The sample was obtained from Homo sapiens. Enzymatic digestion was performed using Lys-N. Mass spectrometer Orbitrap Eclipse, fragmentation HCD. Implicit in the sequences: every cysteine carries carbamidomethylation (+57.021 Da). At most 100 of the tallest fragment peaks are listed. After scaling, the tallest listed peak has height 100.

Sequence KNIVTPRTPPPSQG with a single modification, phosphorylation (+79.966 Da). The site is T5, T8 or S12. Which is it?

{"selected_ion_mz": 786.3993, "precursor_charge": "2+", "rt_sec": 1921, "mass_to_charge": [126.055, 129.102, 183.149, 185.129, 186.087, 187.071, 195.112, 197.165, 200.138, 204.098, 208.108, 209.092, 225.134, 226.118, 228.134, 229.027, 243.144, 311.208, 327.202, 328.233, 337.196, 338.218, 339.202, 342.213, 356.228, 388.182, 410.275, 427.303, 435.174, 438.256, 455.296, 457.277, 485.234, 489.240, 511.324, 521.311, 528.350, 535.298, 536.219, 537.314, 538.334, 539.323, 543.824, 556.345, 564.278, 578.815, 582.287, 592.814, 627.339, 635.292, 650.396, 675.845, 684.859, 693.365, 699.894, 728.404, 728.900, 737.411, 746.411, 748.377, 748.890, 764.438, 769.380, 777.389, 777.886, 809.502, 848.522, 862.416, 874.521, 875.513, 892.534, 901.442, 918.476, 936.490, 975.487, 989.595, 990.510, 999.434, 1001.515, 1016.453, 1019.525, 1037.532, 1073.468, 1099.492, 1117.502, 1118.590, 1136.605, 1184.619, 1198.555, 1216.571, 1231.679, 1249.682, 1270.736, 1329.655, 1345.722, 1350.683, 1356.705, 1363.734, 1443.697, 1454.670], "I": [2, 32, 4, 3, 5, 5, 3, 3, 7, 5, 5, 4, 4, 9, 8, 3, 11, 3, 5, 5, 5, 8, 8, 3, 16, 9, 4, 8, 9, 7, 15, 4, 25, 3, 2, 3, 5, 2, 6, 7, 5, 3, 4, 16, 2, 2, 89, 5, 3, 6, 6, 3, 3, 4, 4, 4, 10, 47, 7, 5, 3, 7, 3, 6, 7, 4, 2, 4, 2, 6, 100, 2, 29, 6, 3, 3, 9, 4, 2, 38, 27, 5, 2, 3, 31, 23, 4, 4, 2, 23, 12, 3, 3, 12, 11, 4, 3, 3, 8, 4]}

The site that agrees with b5 at 556.345, b7 at 809.502 and y9 at 1016.453 is T8 and not T5. The assignment to T8 agrees with y5 at 485.234, y6 at 582.287 and b8 at 990.510, while the assignment to S12 does not. Modification site T8, peptide KNIVTPRT[Phospho]PPPSQG.

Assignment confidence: 99%
Assignments:
- y2-18, 186.087
- y2-17, 187.071
- internal PP, 195.112
- internal NI-28, 200.138
- y2, 204.098
- b2-18, 225.134
- b2-17, 226.118
- internal NI, 228.134
- b2, 243.144
- internal NIV, 327.202
- a3, 328.233
- b3-18, 338.218
- b3-17, 339.202
- b3, 356.228
- y4, 388.182
- a4, 427.303
- internal PRT[Phospho], 435.174
- b4, 455.296
- y5, 485.234
- a5, 528.350
- internal TPRT[Phospho], 536.219
- b5-18, 538.334
- b5-17, 539.323
- b10-98(2+), 543.824
- b5, 556.345
- y6-18, 564.278
- y6, 582.287
- b10(2+), 592.814
- b12-18(2+), 675.845
- b12(2+), 684.859
- b13-98(2+), 699.894
- prec-98(2+), 737.411
- b13(2+), 748.890
- prec-18(2+), 777.389
- prec-17(2+), 777.886
- b7, 809.502
- b8-98, 892.534
- y9-98, 918.476
- b9-98, 989.595
- b8, 990.510
- y9-17, 999.434
- y9, 1016.453
- y10-98, 1019.525
- y10-18, 1099.492
- y10, 1117.502
- y11-98, 1118.590
- b10, 1184.619
- y11-18, 1198.555
- y11, 1216.571
- y12-98, 1231.679
- b12-98, 1270.736
- y12, 1329.655
- y13-98, 1345.722
- b12-18, 1350.683
- y13, 1443.697